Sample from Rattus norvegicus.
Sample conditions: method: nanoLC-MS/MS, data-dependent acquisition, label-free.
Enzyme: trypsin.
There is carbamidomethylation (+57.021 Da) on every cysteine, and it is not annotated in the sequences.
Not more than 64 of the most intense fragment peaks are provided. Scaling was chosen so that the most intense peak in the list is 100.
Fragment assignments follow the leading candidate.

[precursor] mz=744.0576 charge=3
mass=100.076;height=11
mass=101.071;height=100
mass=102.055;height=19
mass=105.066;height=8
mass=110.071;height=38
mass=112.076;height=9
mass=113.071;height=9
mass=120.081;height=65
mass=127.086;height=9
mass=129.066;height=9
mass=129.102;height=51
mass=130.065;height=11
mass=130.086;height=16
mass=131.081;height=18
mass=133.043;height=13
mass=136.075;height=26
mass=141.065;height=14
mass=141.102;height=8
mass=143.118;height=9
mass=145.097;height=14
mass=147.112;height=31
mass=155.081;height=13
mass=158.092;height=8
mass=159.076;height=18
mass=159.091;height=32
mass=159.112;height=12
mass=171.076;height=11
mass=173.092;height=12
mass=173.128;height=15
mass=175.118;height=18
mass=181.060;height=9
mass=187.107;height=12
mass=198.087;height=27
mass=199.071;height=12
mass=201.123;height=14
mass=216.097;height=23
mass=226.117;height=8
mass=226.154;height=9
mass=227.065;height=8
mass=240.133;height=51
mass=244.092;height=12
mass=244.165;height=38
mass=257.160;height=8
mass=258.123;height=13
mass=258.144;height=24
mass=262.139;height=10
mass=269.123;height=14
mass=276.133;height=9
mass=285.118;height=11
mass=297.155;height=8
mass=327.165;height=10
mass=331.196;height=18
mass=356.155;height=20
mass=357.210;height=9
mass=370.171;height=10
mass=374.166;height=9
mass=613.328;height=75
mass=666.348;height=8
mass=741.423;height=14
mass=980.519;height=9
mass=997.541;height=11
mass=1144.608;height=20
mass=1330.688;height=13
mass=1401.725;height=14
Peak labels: y1 +K = 147.112 | y2 +P = 244.165 | y3 +S = 331.196 | y6 +PGQ = 613.328 | y7 +K = 741.423 | y9 +QQ = 997.541 | y10 +F = 1144.608 | y11 +W = 1330.688 | y12 +A = 1401.725 | b2 +AS = 159.076 | b4 +QS = 374.166 | y1-H2O = 129.102 | y1-NH3 = 130.086 | y2-H2O = 226.154 | y9-NH3 = 980.519 | b2-H2O = 141.065 | b3-H2O = 269.123 | b4-H2O = 356.155 | a2 = 131.081 | internal VGT-H2O = 240.133 | internal VGT = 258.144 | internal VGTV = 357.210 | internal PGQS = 370.171 | imm Q = 101.071 | imm F = 120.081 | imm W = 159.091
Proposed peptide: ASQSVGTVVAWFQQKPGQSPK
Confidence: 99%
Formula: C100H156N28O30
Calculated monoisotopic mass: 2229.1542 Da
Matched intensity: 59%
Backbone bonds with an ion: 11 of 20
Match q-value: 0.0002
Observed mass: 2229.151 Da
Residues whose order the peaks leave open: A1-S2, Q3-S4, V5-V9, P16-Q18